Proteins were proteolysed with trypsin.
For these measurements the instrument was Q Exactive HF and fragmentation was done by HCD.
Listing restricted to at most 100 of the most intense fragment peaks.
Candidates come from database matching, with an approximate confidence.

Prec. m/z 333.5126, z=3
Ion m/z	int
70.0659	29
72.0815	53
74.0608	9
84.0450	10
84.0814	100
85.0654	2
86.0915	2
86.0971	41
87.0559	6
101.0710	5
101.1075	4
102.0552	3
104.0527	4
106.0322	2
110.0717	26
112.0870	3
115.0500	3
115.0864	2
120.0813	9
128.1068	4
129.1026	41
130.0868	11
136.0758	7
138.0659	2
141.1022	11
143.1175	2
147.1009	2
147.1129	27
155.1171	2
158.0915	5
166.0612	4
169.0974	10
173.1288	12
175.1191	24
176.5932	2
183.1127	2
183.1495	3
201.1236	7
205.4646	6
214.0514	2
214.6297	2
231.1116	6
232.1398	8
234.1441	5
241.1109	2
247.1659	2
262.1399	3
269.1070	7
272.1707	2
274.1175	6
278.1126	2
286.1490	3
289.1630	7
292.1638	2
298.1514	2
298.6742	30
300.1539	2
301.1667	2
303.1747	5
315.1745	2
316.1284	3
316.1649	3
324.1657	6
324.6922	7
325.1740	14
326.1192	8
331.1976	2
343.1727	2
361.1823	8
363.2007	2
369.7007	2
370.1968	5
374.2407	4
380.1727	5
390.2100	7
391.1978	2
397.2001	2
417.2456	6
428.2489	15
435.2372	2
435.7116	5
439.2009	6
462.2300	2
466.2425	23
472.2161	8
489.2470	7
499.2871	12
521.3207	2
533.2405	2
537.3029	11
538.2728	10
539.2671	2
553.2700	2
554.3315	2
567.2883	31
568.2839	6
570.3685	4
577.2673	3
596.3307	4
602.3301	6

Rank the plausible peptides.
1) KMHLQEGR (very high, 99%)

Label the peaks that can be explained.
  84.0450 E-H2O immonium
  84.0814 K-NH3 immonium
  86.0971 L/I immonium
  101.0710 Q immonium
  101.1075 a1
  102.0552 E immonium
  104.0527 M immonium
  110.0717 H immonium
  112.0870 R-NH3 immonium
  158.0915 y1-NH3
  175.1191 y1
  232.1398 y2
  343.1727 y3-H2O
  361.1823 y3
  370.1968 y6^2+
  380.1727 b3-NH3
  397.2001 b3
  435.7116 y7^2+
  472.2161 y4-NH3
  489.2470 y4
  602.3301 y5

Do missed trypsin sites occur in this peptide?
Number missed: 1, directly after K1.

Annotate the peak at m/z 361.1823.
That's y3 at m/z 361.1823, in other words the last 3 residues (EGR), charge 1+.

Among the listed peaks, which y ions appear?
y1, y2, y3, y4, y5, y6 and y7.

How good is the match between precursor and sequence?
Against the calculated m/z of 333.5115, the error is +3.2 ppm.